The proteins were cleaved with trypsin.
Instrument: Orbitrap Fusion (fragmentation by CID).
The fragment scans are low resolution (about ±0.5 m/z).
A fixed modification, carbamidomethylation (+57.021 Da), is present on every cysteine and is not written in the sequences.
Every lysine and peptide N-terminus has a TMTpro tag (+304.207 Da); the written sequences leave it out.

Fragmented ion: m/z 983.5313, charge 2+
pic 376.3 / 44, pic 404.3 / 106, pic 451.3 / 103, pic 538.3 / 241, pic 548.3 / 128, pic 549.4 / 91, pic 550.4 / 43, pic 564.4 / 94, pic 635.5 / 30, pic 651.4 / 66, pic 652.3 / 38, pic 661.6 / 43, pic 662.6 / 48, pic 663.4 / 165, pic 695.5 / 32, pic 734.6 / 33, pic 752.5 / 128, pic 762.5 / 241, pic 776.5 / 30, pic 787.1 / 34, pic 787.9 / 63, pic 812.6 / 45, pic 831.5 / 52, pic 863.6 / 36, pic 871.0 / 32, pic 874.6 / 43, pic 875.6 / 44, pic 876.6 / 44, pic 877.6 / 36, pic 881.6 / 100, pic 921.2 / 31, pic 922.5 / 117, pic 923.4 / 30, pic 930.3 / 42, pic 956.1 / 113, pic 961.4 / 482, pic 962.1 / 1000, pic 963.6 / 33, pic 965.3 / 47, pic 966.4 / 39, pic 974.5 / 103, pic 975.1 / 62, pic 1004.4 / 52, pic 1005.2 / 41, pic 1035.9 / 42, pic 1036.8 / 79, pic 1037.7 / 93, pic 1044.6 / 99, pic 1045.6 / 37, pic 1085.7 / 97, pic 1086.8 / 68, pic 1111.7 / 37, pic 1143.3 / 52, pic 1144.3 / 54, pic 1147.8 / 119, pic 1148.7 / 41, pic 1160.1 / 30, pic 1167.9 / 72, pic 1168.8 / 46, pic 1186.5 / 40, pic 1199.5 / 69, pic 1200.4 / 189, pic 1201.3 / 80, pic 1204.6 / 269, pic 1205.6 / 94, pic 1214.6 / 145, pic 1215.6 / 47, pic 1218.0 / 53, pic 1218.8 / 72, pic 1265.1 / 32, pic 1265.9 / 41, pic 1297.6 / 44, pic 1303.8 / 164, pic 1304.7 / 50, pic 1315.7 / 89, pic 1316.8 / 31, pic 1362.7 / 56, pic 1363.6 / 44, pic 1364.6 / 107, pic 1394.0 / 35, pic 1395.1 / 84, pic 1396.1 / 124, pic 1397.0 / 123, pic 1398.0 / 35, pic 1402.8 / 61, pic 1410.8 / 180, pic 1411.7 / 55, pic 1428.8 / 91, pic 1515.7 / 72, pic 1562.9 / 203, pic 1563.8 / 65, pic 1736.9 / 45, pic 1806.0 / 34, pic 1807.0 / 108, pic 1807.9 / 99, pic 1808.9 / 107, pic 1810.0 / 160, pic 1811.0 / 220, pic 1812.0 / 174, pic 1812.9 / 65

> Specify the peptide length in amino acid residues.
11 residues in total.

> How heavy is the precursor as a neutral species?
Using (m/z − 1.00728) × 2, the mass is 1965.048 Da.

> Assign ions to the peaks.
376.3 (a1) | 404.3 (b1) | 451.3 (y1) | 538.3 (y2) | 564.4 (b2) | 635.5 (a3) | 651.4 (y3) | 663.4 (b3) | 752.5 (y4) | 762.5 (b4) | 863.6 (y5-H2O) | 881.6 (y5) | 922.5 (b5) | 923.4 (b5 iso1) | 974.5 (precursor-H2O^2+) | 1044.6 (y6) | 1045.6 (y6 iso1) | 1085.7 (b6) | 1086.8 (b6 iso1) | 1204.6 (y7) | 1205.6 (y7 iso1) | 1214.6 (b7) | 1215.6 (b7 iso1) | 1297.6 (b8-H2O) | 1303.8 (y8) | 1304.7 (y8 iso1) | 1315.7 (b8) | 1316.8 (b8 iso1) | 1402.8 (y9) | 1410.8 (b9-H2O) | 1411.7 (b9-H2O iso1) | 1428.8 (b9) | 1515.7 (b10) | 1562.9 (y10) | 1563.8 (y10 iso1)

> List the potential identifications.
VCVVCYETISK
Est. probability: 99%
Could also be: n/a

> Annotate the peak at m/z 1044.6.
The ion observed at m/z 1044.6 is y6. It represents the last 6 residues (YETISK), charge 1+.

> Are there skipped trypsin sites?
Count: 0.